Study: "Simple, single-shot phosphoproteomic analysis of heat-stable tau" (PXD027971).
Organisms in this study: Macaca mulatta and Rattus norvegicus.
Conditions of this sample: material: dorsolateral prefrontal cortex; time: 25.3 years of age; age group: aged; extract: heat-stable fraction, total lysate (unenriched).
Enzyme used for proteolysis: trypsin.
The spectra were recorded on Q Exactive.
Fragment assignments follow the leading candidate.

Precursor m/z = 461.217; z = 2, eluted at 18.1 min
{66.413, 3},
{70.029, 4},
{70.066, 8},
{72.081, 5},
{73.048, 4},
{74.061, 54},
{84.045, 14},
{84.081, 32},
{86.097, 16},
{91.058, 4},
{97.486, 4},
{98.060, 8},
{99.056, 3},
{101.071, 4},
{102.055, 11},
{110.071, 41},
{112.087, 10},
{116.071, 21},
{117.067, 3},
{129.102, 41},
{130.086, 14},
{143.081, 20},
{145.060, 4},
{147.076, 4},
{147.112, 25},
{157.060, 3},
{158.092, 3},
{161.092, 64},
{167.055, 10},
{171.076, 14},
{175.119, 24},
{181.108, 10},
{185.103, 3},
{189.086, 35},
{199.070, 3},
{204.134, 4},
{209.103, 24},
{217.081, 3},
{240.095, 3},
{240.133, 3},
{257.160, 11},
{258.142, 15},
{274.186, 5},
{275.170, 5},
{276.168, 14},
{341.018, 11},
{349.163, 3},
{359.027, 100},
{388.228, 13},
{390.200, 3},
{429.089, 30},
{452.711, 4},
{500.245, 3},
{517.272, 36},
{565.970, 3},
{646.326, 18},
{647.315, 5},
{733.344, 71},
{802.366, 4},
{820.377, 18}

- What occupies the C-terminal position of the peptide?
  Arginine [R].

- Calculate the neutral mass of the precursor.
  Neutral mass = 2 × (m/z − 1.00728) = 920.419 Da.

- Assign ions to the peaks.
  72.081 -> immonium V, 74.061 -> a1, 84.045 -> immonium E-H2O, 102.055 -> immonium E, 112.087 -> immonium R-NH3, 158.092 -> y1-NH3, 161.092 -> a2, 171.076 -> b2-H2O, 175.119 -> y1, 189.086 -> b2, 199.070 -> int(SE-H2O), 217.081 -> int(SE), 257.160 -> y2-NH3, 274.186 -> y2, 388.228 -> y3, 500.245 -> y4-NH3, 517.272 -> y4, 733.344 -> y6, 802.366 -> y7-H2O, 820.377 -> y7

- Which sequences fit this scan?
  1) TSSEENVR	0.99

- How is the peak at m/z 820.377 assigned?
  The ion at m/z 820.377 is y7, corresponding to the last 7 residues (SSEENVR), charge 1+.

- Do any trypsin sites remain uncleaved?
  No site was missed.